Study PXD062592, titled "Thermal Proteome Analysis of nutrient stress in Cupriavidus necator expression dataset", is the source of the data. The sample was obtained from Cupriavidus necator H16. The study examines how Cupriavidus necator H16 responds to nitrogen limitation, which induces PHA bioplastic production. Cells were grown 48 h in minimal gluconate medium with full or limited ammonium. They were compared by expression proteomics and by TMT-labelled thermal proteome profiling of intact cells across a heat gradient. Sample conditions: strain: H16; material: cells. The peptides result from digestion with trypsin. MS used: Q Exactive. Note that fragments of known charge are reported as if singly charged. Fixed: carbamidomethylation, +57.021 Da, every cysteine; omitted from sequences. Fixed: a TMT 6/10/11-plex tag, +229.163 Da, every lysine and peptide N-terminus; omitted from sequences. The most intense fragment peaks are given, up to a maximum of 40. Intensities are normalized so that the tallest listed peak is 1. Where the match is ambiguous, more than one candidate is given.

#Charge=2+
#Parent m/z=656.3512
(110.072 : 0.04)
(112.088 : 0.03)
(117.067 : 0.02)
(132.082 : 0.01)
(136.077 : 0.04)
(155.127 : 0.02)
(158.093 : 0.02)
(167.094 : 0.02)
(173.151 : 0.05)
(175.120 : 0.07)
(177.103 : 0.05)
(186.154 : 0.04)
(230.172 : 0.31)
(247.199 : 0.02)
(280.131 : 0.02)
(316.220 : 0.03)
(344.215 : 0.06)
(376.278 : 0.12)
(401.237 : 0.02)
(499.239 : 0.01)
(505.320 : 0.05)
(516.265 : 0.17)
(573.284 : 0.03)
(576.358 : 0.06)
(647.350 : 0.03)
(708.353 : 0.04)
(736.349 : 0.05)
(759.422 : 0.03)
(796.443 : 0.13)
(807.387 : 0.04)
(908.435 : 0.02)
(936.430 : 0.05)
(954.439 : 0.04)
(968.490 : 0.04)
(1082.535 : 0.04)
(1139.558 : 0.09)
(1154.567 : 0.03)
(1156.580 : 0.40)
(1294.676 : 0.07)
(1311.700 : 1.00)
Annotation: 136.077 (Imm-Y), 230.172 (whole tag), 316.220 (a1), 344.215 (b1), 376.278 (y1), 401.237 (b2), 499.239 (b3-NH3), 505.320 (y2), 516.265 (b3), 573.284 (b4), 576.358 (y3), 647.350 (p-H2O(2+)), 708.353 (a5), 736.349 (b5), 796.443 (y5), 807.387 (b6), 908.435 (a7), 936.430 (b7), 968.490 (y7), 1311.700 (p)
Likeliest peptide: NGDGYAEK
Certainty: 0.99
PTMs: only the fixed ones
Explained intensity: 68%
Bond coverage: 7 of 7
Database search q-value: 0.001
Protein's organism: Cupriavidus necator
Residues the ladder does not order: none